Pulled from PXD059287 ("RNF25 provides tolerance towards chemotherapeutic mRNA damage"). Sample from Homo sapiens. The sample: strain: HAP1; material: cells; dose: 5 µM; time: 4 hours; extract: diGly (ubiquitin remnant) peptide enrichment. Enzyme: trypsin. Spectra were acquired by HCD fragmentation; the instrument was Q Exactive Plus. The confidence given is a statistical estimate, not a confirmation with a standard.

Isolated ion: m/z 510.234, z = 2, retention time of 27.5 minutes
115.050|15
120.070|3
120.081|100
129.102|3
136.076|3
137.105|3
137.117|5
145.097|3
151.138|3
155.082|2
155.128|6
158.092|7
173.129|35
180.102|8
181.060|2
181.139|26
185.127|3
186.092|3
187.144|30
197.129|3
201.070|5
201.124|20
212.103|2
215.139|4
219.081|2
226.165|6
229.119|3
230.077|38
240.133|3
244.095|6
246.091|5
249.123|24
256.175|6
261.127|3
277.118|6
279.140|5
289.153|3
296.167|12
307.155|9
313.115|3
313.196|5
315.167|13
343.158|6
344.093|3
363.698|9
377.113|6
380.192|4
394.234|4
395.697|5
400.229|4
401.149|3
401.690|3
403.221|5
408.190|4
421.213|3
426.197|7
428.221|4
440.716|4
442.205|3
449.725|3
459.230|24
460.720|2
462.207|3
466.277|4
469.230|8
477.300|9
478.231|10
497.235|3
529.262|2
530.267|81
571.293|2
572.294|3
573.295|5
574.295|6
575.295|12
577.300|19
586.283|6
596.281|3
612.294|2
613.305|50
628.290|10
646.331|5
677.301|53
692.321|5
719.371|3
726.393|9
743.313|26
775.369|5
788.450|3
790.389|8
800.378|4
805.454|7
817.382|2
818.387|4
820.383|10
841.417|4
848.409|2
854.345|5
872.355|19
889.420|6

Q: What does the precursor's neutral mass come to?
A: Evaluating 2 × (m/z − 1.00728) gives 1018.453 Da.

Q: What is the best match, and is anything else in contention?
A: GGDLM[Oxidation]AYDR[Label:13C(6)]
ID confidence: confident

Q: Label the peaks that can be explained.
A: 530.267 is y4; 677.301 is y5; 613.305 is y5-CH4SO; 230.077 is b3; 181.139 is y1; 459.230 is y3; 115.050 is b2; 315.167 is a4; 296.167 is y2; 478.231 is precursor-CH4SO++; 726.393 is y6-CH4SO; 363.698 is y6-CH4SO++; 790.389 is y6; 426.197 is b5-CH4SO; 343.158 is b4; 395.697 is y6++; 279.140 is y2-NH3; 841.417 is y7-CH4SO; 497.235 is b6-CH4SO; 136.076 is imm(Y); 442.205 is y3-NH3

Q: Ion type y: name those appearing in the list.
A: y1, y2, y3, y4, y5 and y6.

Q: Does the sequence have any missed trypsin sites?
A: No site was missed.

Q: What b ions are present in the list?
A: b2, b3 and b4.